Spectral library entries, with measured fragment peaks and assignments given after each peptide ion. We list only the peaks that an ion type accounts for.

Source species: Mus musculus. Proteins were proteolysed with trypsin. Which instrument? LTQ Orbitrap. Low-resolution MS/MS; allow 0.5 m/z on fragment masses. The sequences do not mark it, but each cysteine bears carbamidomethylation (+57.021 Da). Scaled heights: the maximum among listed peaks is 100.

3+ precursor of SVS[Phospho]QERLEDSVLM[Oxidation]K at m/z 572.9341
837.5 [2%] [y7+] 766.1 [100%] [y12++] 757.3 [11%] [y12-NH3++ or y12-H2O++] 717.0 [26%] [y12-H3PO4++] 709.2 [2%] [y6+ M+1]
708.3 [13%] [y6+] 682.5 [7%] [y11++] 593.4 [4%] [y5+] 557.3 [3%] [b10-H3PO4++] 540.4 [85%] [parent-H3PO4+++]
505.4 [10%] [b8++] 456.5 [7%] [b8-H3PO4++] 407.1 [3%] [y3+] 187.0 [2%] [b2+]
Chance of being right: 98%